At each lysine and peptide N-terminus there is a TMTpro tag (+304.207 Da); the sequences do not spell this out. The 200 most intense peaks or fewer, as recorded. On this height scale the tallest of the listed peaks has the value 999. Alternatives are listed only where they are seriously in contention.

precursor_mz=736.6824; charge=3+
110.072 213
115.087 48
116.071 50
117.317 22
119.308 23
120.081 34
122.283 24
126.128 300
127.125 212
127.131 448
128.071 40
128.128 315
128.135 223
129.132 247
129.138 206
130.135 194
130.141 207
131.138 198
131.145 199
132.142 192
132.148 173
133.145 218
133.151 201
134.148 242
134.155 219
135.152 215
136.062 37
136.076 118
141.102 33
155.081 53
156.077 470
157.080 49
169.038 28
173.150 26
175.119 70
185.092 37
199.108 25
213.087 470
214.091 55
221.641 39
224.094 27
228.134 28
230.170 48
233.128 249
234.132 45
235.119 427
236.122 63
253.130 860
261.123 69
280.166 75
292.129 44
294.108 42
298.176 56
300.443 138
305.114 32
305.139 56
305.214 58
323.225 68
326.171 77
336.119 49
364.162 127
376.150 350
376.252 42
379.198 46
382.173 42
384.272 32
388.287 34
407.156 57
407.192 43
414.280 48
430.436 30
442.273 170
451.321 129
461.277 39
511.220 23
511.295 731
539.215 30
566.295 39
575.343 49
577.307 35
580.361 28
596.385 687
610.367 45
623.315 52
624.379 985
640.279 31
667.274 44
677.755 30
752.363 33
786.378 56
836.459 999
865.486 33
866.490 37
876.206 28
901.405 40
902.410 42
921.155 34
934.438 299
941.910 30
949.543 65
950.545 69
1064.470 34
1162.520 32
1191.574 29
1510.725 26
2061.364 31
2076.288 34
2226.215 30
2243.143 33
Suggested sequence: HS[Phospho]LPDLPYDYGALEPH
Confidence in the match: 99%
Modifications: phosphorylation on S2
Precursor mass error: -0.3 ppm
Matched intensity: 81%
Bonds covered: 11 of 15
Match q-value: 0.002
From protein: Superoxide dismutase [Mn], mitochondrial (SOD2, P04179)
Protein's organism: Homo sapiens
Peptide ends: one end was not made by the enzyme
Marked peaks: 110.072 imm. H, 126.128 tag reporter, 127.125 tag reporter, 127.131 tag reporter, 128.128 tag reporter, 128.135 tag reporter, 129.132 tag reporter, 129.138 tag reporter, 130.135 tag reporter, 130.141 tag reporter, 131.138 tag reporter, 131.145 tag reporter, 132.142 tag reporter, 132.148 tag reporter, 133.145 tag reporter, 133.151 tag reporter, 134.148 tag reporter, 134.155 tag reporter, 135.152 tag reporter, 136.076 imm. Y, 156.077 y1, 157.080 y1 isotope, 185.092 int PD-CO, 213.087 int PD, 214.091 int PD isotope, 221.641 b1^2+, 233.128 int PY-CO, 234.132 int PY-CO isotope, 235.119 y2-H2O, 236.122 y2-H2O isotope, 253.130 y2, 261.123 int PY, 292.129 int YGA, 305.139 b2^2+, 305.214 cleaved tag, 326.171 int LPD, 336.119 int DYG, 364.162 y3-H2O, 376.150 int PYD, 382.173 y3, 407.156 int DYGA, 414.280 a1, 442.273 b1, 511.295 b2-H3PO4, 539.215 int PYDY, 566.295 y5, 623.315 y6, 624.379 b3-H3PO4, 667.274 int PYDYGA, 786.378 y7, 836.459 b5-H3PO4, 901.405 y8, 902.410 y8 isotope, 934.438 b5, 949.543 b6-H3PO4, 950.545 b6-H3PO4 isotope, 1064.470 y9

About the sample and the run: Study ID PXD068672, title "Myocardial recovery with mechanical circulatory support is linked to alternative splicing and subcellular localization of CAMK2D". The sample material stems from Homo sapiens. Enzyme used for proteolysis: trypsin. The measurements were made on Q Exactive HF-X. Processing: isotope clusters collapsed and converted to charge 1; other peaks left as measured.